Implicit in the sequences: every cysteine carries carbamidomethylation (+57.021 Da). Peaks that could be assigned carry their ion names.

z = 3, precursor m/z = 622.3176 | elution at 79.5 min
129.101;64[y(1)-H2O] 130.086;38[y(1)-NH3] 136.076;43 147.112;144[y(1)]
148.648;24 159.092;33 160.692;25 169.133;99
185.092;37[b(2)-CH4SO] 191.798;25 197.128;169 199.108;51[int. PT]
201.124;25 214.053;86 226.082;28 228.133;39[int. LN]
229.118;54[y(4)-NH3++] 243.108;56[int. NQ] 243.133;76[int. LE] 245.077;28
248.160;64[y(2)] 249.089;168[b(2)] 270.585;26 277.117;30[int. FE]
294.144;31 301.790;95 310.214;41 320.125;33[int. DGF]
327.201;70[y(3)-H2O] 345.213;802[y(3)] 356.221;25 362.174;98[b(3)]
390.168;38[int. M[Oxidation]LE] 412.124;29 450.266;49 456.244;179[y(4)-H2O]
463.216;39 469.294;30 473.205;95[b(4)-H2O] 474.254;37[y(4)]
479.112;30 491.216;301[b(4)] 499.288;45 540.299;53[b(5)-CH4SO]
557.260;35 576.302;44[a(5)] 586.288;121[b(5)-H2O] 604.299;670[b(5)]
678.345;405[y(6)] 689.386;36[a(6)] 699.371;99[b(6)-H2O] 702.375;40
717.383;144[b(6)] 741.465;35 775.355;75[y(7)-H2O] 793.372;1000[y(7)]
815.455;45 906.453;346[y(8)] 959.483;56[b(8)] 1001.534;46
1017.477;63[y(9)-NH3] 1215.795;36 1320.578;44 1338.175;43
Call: TM[Oxidation]LELLNQLDGFEPTK - 0.99
PTMs: oxidation on M2; Chemical formula: C82H133N19O28S; Calculated mass: 1863.9288 Da; Error: +1.2 ppm; Explained intensity: 81%; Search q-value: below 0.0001; Protein: 26S proteasome regulatory subunit 8 homolog (SMACR_04125, A0A8S8ZHT0)

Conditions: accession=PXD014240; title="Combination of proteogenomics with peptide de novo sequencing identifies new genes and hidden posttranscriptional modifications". Species: Sordaria macrospora. The sample: strain: R19027 (wild type); genotype: wild type; genome: PRJNA391581; material: mycelium; time: 7 days; medium: BMM liquid medium; method: trypsin digestion, pH 8. Proteins were proteolysed with trypsin.